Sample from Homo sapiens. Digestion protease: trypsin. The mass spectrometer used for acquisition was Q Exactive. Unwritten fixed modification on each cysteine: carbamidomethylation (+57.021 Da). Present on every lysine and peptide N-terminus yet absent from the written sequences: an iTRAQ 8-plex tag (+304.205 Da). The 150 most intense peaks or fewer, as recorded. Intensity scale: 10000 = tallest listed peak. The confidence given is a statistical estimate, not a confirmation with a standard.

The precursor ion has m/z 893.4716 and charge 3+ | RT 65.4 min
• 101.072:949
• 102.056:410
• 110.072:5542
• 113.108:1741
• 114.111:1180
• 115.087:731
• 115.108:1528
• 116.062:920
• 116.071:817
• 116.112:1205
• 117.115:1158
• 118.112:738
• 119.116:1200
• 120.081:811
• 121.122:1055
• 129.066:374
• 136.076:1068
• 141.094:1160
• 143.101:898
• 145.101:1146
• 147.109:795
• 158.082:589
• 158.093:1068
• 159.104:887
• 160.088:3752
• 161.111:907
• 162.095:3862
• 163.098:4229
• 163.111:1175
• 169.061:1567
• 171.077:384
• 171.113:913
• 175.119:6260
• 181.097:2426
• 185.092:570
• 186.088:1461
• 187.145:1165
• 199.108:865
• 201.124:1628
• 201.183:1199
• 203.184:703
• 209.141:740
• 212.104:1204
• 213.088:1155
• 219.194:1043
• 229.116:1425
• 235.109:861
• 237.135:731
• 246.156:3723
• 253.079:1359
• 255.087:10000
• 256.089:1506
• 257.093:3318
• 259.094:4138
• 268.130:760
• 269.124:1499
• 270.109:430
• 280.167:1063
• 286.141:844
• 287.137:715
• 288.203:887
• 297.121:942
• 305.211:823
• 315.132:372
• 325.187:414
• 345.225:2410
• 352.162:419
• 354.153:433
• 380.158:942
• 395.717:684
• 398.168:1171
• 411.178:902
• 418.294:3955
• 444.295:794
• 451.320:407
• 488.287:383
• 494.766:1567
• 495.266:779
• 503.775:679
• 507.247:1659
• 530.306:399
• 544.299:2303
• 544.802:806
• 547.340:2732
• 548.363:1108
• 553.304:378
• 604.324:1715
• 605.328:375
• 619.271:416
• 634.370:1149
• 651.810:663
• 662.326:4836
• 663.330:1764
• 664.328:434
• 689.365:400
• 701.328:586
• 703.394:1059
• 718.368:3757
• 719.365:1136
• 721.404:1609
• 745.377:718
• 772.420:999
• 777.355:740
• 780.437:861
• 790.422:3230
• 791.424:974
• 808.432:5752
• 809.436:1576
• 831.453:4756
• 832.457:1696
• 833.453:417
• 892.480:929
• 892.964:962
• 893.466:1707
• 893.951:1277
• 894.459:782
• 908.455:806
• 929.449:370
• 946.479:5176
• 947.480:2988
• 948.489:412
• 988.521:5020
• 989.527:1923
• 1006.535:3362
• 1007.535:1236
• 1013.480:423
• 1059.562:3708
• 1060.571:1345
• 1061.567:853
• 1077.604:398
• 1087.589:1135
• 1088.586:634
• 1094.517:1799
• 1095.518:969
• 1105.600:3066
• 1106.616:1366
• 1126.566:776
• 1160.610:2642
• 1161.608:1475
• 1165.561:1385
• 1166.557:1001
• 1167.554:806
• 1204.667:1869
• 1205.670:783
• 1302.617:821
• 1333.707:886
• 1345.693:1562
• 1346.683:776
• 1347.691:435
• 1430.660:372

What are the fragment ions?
[(175.119, "y1 +R"), (246.156, "y2 +A"), (345.225, "y3 +V"), (444.295, "y4 +V"), (604.324, "y5 +C"), (718.368, "y6 +N"), (831.453, "y7 +L"), (946.479, "y8 +D"), (1059.562, "y9 +L"), (1160.610, "y10 +T"), (1345.693, "y12 +GQ"), (418.294, "b1 +I"), (547.340, "b2 +E"), (634.370, "b3 +S"), (721.404, "b4 +S"), (808.432, "b5 +S"), (1006.535, "b7 +PT"), (1105.600, "b8 +V"), (1204.667, "b9 +V"), (1333.707, "b10 +E"), (158.093, "y1-NH3"), (929.449, "y8-NH3"), (703.394, "b4-H2O"), (790.422, "b5-H2O"), (988.521, "b7-H2O"), (1087.589, "b8-H2O"), (780.437, "a5"), (1077.604, "a8"), (893.466, "precursor+++"), (171.113, "internal VA"), (181.097, "internal PT-H2O"), (185.092, "internal SP"), (186.088, "internal GQ"), (199.108, "internal PT"), (201.124, "internal TV"), (268.130, "internal SPT-H2O"), (269.124, "internal GQT-H2O"), (286.141, "internal SPT"), (287.137, "internal GQT"), (297.121, "internal EGQ-H2O"), (315.132, "internal EGQ"), (101.072, "immonium Q"), (102.056, "immonium E"), (305.211, "tag ion"), (113.108, "reporter ion"), (114.111, "reporter ion"), (115.108, "reporter ion"), (116.112, "reporter ion"), (117.115, "reporter ion"), (118.112, "reporter ion"), (119.116, "reporter ion"), (121.122, "reporter ion"), (605.328, "y5 13C"), (719.365, "y6 13C"), (791.424, "b5-H2O 13C"), (809.436, "b5 13C"), (832.457, "y7 13C"), (833.453, "y7 13C2"), (947.480, "y8 13C"), (948.489, "y8 13C2"), (989.527, "b7-H2O 13C"), (1007.535, "b7 13C"), (1060.571, "y9 13C"), (1061.567, "y9 13C2"), (1088.586, "b8-H2O 13C"), (1161.608, "y10 13C"), (1205.670, "b9 13C")]

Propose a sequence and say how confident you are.
IESSSPTVVEGQTLDLNCVVAR
Certainty: 0.99

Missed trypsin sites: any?
There are none.